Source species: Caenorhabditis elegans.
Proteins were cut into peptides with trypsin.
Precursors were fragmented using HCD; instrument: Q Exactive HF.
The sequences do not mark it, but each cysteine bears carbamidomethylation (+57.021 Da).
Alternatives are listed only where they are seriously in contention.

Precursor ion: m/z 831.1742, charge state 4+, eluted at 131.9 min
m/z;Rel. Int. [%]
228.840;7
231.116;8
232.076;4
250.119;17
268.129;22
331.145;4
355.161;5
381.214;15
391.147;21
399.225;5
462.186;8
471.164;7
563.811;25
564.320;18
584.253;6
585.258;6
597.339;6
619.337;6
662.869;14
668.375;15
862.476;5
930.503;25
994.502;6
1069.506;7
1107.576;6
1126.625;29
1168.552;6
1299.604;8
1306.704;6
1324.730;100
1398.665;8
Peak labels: y5 597.34; y6 668.38; y8 930.50; y10 1126.63; y10 2+ 563.81; y12 1324.73; y12 2+ 662.87; b2 231.12; b3 391.15; b4 462.19; b11 1299.60; b12 1398.67; y12-H2O 1306.70; b10-NH3 2+ 585.26; internal CA 232.08; internal VCA 331.15; internal PTSI 399.23
Proposed peptide: MVCAVCSLHQLVNSPTSIPTPVYVAHELAK
Probability correct: 0.90
Runners-up: none close
Modified residues: only the fixed ones; Chemical formula: C146H237N39O43S3; Share of listed intensity explained: 69%; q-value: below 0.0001; From protein: Piwi domain-containing protein (csr-1, H2KZD5); Species: Caenorhabditis elegans; Observed mass: 3320.668 Da; Stretches of unproven order: M1-V2, V5-L11, N13-I18, P19-T20, P21-V22, Y23-V24, H26-K30